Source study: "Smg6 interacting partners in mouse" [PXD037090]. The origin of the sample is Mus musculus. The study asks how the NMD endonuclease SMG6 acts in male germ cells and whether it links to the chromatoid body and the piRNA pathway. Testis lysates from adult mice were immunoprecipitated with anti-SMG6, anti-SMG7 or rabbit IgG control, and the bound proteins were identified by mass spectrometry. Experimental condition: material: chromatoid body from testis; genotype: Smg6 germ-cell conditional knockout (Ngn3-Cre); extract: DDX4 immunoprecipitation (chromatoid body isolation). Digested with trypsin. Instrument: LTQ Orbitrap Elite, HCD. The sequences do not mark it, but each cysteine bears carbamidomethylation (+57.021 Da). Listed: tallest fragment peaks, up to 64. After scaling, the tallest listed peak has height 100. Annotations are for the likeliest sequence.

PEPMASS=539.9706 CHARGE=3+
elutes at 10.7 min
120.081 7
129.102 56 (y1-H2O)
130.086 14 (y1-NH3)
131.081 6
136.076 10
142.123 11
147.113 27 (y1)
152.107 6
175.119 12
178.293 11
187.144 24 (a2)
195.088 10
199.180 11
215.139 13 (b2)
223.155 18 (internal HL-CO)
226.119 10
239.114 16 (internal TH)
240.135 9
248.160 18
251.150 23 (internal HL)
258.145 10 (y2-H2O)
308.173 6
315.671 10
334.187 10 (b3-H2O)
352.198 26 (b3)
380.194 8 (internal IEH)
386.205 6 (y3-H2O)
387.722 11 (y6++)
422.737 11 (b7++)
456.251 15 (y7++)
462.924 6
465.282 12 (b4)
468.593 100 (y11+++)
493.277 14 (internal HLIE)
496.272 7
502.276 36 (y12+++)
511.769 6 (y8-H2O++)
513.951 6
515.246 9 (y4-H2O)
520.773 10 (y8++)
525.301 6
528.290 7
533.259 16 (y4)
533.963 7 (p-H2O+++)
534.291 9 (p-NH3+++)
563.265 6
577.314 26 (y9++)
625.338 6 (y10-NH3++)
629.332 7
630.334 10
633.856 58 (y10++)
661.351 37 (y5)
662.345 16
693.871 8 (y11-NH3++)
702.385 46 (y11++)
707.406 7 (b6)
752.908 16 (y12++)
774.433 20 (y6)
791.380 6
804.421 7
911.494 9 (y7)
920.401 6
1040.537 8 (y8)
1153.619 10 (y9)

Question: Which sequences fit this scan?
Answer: LTHLIEHLKEQEK - 99%